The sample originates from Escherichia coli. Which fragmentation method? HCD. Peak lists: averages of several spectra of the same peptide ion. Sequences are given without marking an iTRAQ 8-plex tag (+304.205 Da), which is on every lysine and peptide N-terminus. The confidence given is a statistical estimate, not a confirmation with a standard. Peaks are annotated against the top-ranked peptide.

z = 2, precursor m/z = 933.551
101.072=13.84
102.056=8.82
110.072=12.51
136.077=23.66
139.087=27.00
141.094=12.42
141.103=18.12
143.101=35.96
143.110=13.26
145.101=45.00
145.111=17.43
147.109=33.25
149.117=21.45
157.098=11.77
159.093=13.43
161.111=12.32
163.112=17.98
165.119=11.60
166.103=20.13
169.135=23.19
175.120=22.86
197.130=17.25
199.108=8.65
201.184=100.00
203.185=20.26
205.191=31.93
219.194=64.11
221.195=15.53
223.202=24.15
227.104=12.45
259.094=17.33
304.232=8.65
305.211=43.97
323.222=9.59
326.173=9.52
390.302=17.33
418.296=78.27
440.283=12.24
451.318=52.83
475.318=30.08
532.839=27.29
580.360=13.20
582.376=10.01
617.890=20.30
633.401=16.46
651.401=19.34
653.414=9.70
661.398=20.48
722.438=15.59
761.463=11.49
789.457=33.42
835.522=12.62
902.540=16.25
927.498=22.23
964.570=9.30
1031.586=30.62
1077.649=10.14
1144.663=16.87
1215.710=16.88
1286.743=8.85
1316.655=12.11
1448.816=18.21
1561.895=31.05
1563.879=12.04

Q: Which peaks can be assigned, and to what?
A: {"451.318": "y1", "580.360": "y2", "651.401": "y3", "722.438": "y4", "835.522": "y5", "964.570": "y6", "1077.649": "y7", "1448.816": "y10", "418.296": "b1", "475.318": "b2", "661.398": "b3", "789.457": "b4", "902.540": "b5", "1031.586": "b6", "1144.663": "b7", "1215.710": "b8", "1286.743": "b9", "390.302": "a1", "633.401": "a3", "761.463": "a4", "101.072": "imm Q", "102.056": "imm E", "159.093": "imm W", "305.211": "tag ion"}

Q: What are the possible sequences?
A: IGWQLELAAEK
Probability correct: 99%

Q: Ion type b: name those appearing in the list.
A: b1, b2, b3, b4, b5, b6, b7, b8 and b9.

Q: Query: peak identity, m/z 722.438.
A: Ion y4 is the peak at m/z 722.438: the last 4 residues (AAEK), charge 1+.

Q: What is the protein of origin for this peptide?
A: Probable ketoamine kinase YniA (yniA, P77739), residues 152 to 162.